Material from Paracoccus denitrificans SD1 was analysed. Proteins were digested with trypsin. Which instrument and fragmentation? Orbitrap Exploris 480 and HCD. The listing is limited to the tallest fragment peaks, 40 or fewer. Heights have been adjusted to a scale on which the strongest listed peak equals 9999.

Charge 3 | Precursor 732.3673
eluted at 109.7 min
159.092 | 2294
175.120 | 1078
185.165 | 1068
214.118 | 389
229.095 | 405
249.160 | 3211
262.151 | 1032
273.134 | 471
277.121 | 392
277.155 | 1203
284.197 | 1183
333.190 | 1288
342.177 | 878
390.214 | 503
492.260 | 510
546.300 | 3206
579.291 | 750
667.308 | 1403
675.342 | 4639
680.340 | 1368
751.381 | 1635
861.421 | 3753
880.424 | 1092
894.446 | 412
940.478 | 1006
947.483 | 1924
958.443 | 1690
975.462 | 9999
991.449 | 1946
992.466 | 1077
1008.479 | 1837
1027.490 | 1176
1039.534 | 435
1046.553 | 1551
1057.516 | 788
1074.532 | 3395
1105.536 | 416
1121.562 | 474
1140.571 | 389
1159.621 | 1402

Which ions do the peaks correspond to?
175.120,y(1) +R
262.151,y(2) +S
333.190,y(3) +A
546.300,y(5) +NV
675.342,y(6) +E
861.421,y(7) +W
975.462,y(8) +N
1074.532,y(9) +V
277.155,b(2) +YL
667.308,b(5) +ENF
1008.479,b(8) +LNN
1121.562,b(9) +L
958.443,y(8)-NH3
1057.516,y(9)-NH3
991.449,b(8)-NH3
249.160,a(2)
214.118,int(VN)
229.095,int(NN)
342.177,int(LNN)
159.092,imm(W)

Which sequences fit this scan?
YLENFLNNLVNWENVASR, probability 99%